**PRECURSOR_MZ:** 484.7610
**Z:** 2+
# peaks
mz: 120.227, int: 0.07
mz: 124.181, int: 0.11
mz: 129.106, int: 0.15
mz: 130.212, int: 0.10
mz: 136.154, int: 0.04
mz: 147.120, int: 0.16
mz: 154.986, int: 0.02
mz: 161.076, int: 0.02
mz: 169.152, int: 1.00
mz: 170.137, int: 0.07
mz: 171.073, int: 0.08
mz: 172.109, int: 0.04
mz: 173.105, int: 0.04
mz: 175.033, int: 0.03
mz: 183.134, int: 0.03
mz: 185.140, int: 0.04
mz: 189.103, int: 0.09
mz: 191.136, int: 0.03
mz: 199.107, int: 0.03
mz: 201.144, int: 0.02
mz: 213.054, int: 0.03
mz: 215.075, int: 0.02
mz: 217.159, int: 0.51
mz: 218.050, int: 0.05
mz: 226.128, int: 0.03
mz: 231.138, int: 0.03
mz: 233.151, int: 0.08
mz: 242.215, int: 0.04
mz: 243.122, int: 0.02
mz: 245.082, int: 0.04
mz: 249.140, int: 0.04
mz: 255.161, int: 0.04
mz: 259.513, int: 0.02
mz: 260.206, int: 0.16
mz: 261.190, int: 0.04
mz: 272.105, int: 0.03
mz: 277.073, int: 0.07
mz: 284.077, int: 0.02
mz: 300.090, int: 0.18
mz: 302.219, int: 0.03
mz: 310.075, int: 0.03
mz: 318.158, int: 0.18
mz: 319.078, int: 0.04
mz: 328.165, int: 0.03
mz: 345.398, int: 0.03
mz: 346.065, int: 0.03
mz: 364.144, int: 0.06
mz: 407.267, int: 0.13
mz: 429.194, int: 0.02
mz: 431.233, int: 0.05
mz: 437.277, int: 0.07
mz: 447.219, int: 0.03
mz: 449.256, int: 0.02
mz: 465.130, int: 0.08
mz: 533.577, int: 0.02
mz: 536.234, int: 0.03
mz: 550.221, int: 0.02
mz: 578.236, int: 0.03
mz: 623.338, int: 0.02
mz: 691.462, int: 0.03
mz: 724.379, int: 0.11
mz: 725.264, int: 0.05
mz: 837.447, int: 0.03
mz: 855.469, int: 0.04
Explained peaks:
y2 +LK: 260.206
y3 +F: 407.267
y5 +SE: 623.338
y6 +T: 724.379
y7-H2O: 837.447
b3-H2O: 328.165
Plausible peptides:
- LMTSEFLK 90%
Chemical formula: C44H73N9O13S
Monoisotopic mass: 967.5049 Da
Precursor error: +2.7 ppm
Intensity explained: 10%
Order not fixed by the main ion series: L1-M2, S4-E5, L7-K8

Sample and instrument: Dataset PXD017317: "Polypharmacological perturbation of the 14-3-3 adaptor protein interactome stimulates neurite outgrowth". The sample was prepared from Rattus norvegicus. Conditions of this sample: material: cortical neuron lysate; time: 7 days in vitro; extract: GST-14-3-3 epsilon pull-down. The proteins had been digested by trypsin. The peptides were measured on Orbitrap Fusion.